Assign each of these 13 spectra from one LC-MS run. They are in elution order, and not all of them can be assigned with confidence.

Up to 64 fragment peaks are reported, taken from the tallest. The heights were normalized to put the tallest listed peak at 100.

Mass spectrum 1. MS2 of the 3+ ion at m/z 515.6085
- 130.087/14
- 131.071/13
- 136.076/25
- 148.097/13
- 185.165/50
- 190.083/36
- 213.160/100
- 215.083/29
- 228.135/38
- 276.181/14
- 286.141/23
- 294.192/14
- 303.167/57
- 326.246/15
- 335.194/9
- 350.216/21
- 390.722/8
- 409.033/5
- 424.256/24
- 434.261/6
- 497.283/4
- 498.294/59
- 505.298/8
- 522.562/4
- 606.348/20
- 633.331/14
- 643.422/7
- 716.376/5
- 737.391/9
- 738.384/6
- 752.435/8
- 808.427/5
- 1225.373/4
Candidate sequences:
1. IKEHGGSVMTAVSTK 90%
PTMs: none
Share of listed intensity explained: 11%
Cleavages seen: 6 of 14
Organism: Plasmodium falciparum
Identified fragments: 606.348 is y6, 130.087 is y1-NH3, 737.391 is y7, 335.194 is y3, 505.298 is y5, 434.261 is y4, 808.427 is b8, 716.376 is y14++

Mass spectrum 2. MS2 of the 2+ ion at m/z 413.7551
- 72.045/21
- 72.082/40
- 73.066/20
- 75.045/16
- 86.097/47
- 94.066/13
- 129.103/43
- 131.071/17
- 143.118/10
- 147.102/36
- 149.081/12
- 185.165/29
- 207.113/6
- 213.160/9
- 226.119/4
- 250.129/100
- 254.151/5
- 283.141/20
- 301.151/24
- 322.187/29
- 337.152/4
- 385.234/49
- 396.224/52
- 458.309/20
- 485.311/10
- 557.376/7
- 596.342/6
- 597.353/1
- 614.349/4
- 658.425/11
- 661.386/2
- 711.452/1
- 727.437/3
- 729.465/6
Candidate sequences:
1. VLEPQIK 65%
2. something else 35%
Identified fragments: 86.097 is imm. L/I, 129.103 is y1-H2O, 72.082 is imm. V, 185.165 is a2, 485.311 is y4, 213.160 is b2, 596.342 is y5-H2O, 614.349 is y5, 727.437 is y6

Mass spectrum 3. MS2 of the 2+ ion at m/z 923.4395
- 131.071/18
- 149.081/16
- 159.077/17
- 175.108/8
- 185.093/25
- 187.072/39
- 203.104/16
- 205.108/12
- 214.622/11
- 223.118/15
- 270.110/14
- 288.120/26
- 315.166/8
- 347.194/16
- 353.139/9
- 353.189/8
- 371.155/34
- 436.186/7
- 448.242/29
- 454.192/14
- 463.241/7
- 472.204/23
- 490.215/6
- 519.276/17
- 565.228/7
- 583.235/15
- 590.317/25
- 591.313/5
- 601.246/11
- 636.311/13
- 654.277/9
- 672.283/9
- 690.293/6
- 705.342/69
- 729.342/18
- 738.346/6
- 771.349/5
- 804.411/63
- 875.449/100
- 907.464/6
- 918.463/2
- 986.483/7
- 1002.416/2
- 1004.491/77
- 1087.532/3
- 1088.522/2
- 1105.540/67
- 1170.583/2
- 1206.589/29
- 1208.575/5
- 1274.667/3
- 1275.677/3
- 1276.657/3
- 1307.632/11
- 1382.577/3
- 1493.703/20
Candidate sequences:
1. EDNLEIDVQINDTAEK 55%
2. something else 45%
Identified fragments: 448.242 is y4, 472.204 is b4, 347.194 is y3, 583.235 is b5-H2O, 454.192 is b4-H2O, 601.246 is b5, 918.463 is y8

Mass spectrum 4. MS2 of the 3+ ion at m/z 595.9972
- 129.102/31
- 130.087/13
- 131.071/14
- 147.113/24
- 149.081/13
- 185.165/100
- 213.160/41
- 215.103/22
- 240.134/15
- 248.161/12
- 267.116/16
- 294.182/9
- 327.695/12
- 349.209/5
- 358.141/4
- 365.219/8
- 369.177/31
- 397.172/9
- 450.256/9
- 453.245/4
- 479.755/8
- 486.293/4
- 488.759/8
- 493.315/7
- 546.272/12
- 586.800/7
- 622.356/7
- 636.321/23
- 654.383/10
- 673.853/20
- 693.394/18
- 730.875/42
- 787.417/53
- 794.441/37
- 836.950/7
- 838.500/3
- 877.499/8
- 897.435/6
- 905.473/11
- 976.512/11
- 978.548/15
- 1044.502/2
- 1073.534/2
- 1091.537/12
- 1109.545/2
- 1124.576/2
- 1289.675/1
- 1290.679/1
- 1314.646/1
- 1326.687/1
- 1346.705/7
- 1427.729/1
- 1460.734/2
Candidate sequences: unidentified

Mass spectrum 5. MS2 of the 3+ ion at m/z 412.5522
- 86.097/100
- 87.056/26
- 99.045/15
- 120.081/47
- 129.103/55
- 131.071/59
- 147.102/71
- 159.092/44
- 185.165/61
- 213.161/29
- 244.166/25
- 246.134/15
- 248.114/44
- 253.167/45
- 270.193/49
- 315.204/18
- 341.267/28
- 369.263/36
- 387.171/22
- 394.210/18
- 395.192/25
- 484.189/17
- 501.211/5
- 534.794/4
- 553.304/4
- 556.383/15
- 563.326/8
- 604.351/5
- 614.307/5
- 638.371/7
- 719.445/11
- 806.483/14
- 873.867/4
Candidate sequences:
1. GGEWSYLKAPK 95%
PTMs: none
Share of listed intensity explained: 33%
Cleavages seen: 5 of 10
Organism: Plasmodium falciparum
Identified fragments: 86.097 is imm. L/I, 129.103 is y1-H2O, 159.092 is imm. W, 87.056 is a2, 244.166 is y2, 315.204 is y3, 556.383 is y5, 806.483 is y7, 719.445 is y6

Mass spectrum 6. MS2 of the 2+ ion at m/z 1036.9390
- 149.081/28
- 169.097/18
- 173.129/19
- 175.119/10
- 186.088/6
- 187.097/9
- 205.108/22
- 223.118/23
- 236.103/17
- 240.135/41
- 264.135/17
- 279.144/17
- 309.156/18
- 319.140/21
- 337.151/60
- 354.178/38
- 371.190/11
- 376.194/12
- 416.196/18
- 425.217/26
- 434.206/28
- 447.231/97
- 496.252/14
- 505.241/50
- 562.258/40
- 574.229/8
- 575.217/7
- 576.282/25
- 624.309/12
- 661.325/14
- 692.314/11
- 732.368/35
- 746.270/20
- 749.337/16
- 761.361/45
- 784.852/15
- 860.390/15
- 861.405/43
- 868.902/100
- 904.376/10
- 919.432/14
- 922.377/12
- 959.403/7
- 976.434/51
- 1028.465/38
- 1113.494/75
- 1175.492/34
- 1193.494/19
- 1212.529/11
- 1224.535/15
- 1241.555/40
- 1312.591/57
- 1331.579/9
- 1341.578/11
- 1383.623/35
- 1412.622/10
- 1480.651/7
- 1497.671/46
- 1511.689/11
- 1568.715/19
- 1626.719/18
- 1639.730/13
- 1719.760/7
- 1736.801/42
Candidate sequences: unidentified

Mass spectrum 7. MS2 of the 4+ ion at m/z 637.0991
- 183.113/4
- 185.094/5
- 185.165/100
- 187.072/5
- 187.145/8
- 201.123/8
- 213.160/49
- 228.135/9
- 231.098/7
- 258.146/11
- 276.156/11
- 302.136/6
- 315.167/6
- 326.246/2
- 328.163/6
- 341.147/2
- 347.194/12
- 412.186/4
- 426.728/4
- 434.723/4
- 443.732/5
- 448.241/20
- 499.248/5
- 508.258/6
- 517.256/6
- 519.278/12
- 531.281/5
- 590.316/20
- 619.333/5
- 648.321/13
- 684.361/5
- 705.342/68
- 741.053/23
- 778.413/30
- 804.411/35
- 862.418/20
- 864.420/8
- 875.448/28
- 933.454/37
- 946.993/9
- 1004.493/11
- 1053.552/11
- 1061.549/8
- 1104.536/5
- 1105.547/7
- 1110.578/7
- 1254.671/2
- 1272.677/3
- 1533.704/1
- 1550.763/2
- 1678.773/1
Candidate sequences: unknown

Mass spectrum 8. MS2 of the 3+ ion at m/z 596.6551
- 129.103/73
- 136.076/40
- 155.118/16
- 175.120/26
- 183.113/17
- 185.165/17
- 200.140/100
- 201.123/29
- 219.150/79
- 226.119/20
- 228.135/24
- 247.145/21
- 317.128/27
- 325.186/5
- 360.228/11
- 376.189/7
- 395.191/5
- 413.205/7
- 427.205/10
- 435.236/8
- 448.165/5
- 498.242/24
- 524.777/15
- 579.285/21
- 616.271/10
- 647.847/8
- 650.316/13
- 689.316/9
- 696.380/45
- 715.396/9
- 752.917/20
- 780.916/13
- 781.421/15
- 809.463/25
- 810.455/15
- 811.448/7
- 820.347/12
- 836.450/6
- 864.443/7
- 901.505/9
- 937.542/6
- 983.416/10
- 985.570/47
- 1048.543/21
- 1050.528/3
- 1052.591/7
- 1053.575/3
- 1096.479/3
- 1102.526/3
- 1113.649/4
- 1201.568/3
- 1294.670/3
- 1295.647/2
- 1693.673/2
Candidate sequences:
1. NIMGQMKPTGGTLVNVK 85%
2. something else 15%
PTMs: none
Share of listed intensity explained: 34%
Cleavages seen: 4 of 16
Organism: Plasmodium falciparum
Identified fragments: 200.140 is a2, 129.103 is y1-H2O, 985.570 is y10, 317.128 is internal-MGQ, 228.135 is b2, 781.421 is y15++ 13C, 780.916 is y15++, 360.228 is y3, 715.396 is y14++
Likely interfering peptide: FVEFNKDPLNQDKIVVAHDR/4 at m/z 596.81, with 175.120 is y1, 247.145 is b2, 376.189 is b3, 427.205 is y3, 498.242 is y4, 696.380 is y6, 809.463 is y7, 1052.591 is y9

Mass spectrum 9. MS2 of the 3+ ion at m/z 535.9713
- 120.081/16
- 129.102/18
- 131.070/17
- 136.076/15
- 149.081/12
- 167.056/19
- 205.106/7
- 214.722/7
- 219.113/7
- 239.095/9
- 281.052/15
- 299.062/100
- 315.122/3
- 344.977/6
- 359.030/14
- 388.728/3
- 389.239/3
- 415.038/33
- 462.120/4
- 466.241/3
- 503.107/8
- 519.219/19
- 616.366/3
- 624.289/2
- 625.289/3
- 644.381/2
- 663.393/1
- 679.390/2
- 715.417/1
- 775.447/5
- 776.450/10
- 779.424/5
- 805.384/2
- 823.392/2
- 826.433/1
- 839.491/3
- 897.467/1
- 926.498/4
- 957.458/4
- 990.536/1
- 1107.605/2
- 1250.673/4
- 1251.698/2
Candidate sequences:
1. INKPNIFYNLIEK 90%
PTMs: none
Share of listed intensity explained: 17%
Cleavages seen: 5 of 12
Organism: Plasmodium falciparum
Identified fragments: 129.102 is y1-H2O, 120.081 is imm. F, 136.076 is imm. Y, 779.424 is y6, 1250.673 is y10, 926.498 is y7, 616.366 is y5, 389.239 is y3, 990.536 is b8

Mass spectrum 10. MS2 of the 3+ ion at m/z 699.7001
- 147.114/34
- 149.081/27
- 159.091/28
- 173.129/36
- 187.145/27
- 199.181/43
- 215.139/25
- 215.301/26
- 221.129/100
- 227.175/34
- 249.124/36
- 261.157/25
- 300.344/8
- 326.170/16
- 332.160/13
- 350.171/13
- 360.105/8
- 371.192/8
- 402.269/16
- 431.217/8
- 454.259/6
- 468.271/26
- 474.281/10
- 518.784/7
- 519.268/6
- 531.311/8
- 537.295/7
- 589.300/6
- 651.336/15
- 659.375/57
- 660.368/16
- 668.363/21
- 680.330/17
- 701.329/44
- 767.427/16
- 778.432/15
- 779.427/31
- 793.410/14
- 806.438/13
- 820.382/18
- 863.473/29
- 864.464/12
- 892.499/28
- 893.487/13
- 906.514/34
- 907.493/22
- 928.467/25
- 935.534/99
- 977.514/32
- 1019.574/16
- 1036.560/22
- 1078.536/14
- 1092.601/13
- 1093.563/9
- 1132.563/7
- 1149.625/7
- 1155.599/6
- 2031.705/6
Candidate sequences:
1. LKDDEFEKSIIQNYLNK 75%
2. something else 25%
Identified fragments: 147.114 is y1, 892.499 is y7, 928.467 is y15++, 261.157 is y2, 326.170 is y5++, 651.336 is y5, 1092.601 is y9, 537.295 is y4
Likely interfering peptide: LLITHEAQLTNGFGAEIAAK/3 at m/z 699.72, with 227.175 is b2, 402.269 is y4, 531.311 is y5, 659.375 is y7, 806.438 is y8

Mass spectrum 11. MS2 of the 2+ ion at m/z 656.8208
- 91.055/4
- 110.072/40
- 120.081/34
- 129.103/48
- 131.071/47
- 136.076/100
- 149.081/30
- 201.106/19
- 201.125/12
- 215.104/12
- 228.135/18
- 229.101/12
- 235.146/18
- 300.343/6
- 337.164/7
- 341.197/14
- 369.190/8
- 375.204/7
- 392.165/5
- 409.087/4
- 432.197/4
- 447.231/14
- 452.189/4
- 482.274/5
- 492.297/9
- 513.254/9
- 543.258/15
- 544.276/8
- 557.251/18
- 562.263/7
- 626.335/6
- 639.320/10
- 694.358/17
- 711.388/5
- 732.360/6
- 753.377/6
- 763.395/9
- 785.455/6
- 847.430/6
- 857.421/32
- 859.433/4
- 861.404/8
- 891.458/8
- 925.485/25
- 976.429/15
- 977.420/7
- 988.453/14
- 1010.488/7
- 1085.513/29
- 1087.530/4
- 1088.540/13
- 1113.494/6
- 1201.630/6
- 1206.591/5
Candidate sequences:
1. INPMYSDLFGR 85%
2. something else 15%
PTMs: none
Share of listed intensity explained: 34%
Cleavages seen: 5 of 10
Organism: Plasmodium falciparum
Identified fragments: 136.076 is imm. Y, 120.081 is imm. F, 857.421 is y7, 1085.513 is y9, 228.135 is b2, 694.358 is y6, 543.258 is y9++, 988.453 is y8, 492.297 is y4, 392.165 is internal-PMY

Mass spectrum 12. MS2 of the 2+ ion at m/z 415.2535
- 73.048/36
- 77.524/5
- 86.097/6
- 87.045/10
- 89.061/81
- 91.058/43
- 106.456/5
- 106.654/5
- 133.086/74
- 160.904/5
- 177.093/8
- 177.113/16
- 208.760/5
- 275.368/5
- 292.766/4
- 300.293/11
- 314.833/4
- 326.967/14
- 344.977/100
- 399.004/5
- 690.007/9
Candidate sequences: no reliable match

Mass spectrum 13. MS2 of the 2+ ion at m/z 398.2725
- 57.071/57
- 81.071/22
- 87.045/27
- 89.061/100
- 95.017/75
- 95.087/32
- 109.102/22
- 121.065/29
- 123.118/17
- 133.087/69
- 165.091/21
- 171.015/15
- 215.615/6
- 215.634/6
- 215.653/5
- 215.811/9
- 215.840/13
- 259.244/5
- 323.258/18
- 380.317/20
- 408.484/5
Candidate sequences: unidentified

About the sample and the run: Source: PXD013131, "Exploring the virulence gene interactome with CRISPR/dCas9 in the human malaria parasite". Sampled organism(s): Plasmodium falciparum 3D7. The study identifies proteins associated with var virulence gene regulatory elements in Plasmodium falciparum by targeting a tagged, catalytically inactive Cas9 to var promoters or introns, cross-linking, and immunoprecipitating chromatin for label-free proteomics. A non-targeted dCas9 strain served as background control, with replicate immunoprecipitations per strain. Experimental condition: strain: 3D7. The digestion used trypsin. Data were collected with HCD fragmentation on Q Exactive HF-X.